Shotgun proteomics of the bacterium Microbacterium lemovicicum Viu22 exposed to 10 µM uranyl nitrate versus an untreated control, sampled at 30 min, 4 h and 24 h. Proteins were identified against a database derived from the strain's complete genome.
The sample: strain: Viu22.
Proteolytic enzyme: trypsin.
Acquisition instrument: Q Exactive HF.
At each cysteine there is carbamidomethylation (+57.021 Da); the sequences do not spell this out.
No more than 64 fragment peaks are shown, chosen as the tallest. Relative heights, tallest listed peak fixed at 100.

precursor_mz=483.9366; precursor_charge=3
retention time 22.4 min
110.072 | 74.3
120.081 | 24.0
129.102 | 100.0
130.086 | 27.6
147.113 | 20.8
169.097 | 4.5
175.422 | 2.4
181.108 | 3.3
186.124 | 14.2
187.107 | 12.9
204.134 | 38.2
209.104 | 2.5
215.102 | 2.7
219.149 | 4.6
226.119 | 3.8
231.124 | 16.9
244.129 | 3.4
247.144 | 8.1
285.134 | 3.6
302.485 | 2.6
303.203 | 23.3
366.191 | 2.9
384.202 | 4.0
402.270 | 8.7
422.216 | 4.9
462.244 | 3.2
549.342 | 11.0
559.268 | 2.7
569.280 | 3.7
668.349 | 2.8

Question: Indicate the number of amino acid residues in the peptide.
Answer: A total of 13 residues.

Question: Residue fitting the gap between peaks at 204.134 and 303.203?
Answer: The interval measures 99.069 and matches valine (V), residue mass 99.068.

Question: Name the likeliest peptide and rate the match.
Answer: VDKHANVHFVVGK 0.99

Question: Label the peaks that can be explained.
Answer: 110.072 [H immonium], 120.081 [F immonium], 129.102 [y1-H2O+], 130.086 [y1-NH3+], 147.113 [y1+], 181.108 [internal HA-CO], 186.124 [y2-H2O+], 187.107 [a2+], 204.134 [y2+], 209.104 [internal HA], 215.102 [b2+], 219.149 [internal FV-CO], 244.129 [internal DK], 247.144 [internal FV], 285.134 [internal HF], 303.203 [y3+], 384.202 [internal VHF], 402.270 [y4+], 422.216 [internal HANV], 462.244 [b4-H2O+], 549.342 [y5+]

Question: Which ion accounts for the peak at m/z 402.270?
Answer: The peak at m/z 402.270 belongs to y4+, i.e. the last 4 residues (VVGK), charge 1+.

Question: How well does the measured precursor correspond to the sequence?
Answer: The theoretical m/z is 483.9369, which gives an error of -0.6 ppm.